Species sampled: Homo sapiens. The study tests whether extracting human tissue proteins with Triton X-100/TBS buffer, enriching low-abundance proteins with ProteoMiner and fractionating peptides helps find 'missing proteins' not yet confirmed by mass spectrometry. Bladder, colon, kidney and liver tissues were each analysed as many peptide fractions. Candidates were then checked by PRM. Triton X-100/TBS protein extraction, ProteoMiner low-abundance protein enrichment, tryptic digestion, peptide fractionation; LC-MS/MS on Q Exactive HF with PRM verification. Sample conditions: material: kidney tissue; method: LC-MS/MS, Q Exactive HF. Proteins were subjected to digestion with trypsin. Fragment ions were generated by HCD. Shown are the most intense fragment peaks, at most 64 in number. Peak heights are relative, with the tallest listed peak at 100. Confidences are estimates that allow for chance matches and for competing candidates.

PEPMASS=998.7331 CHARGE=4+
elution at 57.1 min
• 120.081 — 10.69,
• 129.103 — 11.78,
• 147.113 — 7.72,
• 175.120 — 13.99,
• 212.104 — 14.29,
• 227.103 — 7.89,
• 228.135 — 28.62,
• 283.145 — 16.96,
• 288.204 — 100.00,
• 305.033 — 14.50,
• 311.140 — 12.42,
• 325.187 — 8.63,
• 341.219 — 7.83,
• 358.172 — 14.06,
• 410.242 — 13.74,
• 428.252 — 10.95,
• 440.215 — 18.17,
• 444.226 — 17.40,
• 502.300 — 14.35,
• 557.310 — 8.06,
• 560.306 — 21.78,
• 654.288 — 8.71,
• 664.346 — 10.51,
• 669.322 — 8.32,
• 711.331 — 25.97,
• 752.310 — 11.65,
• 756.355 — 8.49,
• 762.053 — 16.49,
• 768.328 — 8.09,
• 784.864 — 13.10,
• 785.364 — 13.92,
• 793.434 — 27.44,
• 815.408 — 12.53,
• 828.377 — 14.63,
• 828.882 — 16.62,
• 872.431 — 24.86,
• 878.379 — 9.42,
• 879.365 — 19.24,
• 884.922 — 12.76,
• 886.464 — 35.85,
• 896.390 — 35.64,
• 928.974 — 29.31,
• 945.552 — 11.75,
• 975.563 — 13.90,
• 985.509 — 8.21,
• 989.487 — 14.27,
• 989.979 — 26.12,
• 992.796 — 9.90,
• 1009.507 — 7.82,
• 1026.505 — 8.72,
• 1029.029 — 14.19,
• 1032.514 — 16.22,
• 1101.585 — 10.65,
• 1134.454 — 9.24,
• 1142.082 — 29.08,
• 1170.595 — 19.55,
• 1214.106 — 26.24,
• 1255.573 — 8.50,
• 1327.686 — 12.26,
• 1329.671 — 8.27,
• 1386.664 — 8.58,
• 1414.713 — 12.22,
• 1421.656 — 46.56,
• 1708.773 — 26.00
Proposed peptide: FYSQQNQPNLDTQSGPESLLNSQSPESKPQTPSQTK as its M+1 isotope
Conf.: very likely, 90%
Competing matches: -
PTMs: none | Backbone bonds with an ion: 18 of 35 | Order not fixed by the main ion series: F1-Y2, S3-Q5, P8-Q13, P16-E17, S22-Q23, P25-E26, S27-K28, P29-T31, P32-T35
Annotation: 120.081 = immonium F; 129.103 = y1-H2O; 147.113 = y1; 212.104 = PN internal; 227.103 = PE internal; 228.135 = NL internal; 283.145 = a2; 311.140 = b2; 325.187 = PNL internal; 341.219 = LLN internal; 428.252 = SLLN internal; 440.215 = PNLD internal; 560.306 = y5; 654.288 = b5; 664.346 = y12 2+; 669.322 = PNLDTQ internal; 768.328 = b6; 815.408 = y15 2+; 872.431 = y16 2+; 878.379 = b7-H2O; 879.365 = b7-NH3; 886.464 = y8; 896.390 = b7; 928.974 = y17 2+; 985.509 = y18 2+; 1029.029 = y19 2+; 1032.514 = y29 3+; 1101.585 = y10; 1142.082 = y21 2+; 1170.595 = y22 2+; 1214.106 = y23 2+; 1327.686 = y12; 1414.713 = y13; 1708.773 = b15